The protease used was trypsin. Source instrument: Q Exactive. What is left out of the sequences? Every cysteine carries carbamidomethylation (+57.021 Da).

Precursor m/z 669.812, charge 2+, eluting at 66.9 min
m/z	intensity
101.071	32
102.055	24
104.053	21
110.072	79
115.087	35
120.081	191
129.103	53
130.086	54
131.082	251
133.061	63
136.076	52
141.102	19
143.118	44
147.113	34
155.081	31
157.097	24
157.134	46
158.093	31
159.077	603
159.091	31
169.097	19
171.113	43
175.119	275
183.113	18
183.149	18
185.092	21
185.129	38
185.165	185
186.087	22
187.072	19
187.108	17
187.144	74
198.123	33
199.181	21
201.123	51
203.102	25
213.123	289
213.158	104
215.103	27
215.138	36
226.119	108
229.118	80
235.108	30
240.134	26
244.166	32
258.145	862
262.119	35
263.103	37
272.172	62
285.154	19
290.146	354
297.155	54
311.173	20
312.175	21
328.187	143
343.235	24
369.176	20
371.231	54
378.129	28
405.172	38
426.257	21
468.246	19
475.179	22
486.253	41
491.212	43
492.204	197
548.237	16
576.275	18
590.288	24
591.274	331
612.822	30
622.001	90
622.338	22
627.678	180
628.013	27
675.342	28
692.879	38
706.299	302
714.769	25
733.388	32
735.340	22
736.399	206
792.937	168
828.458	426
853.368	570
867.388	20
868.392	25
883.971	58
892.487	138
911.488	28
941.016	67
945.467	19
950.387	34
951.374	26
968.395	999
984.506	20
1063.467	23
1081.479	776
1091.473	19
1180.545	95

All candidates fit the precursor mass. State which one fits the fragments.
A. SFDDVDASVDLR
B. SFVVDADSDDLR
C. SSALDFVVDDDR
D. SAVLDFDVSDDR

Final answer: D, SAVLDFDVSDDR. The matched b and y ions number 2 for A, 2 for B, 3 for C and 14 for D.

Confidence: 99%
Ion assignments:
  968.395 y8
  258.145 b3
  1081.479 y9
  159.077 b2
  853.368 y7
  290.146 y2
  591.274 y5
  706.299 y6
  175.119 y1
  131.082 a2
  492.204 y4
  120.081 imm. F
  185.165 int. VL-CO
  328.187 int. VLD
  213.158 int. VL
  1180.545 y10
  229.118 int. LD
  371.231 b4
  201.123 int. LD-CO
  143.118 int. AV-CO
  491.212 int. LDFD
  171.113 int. AV
  486.253 b5
  405.172 y3
  263.103 int. DF
  950.387 y8-H2O
  158.093 y1-NH3
  235.108 int. DF-CO
  378.129 int. DFD
  215.103 int. DV
  951.374 y8-NH3
  240.134 b3-H2O
  343.235 a4
  1063.467 y9-H2O
  475.179 y4-NH3
  468.246 b5-H2O
  169.097 int. VS-H2O
  187.108 int. VS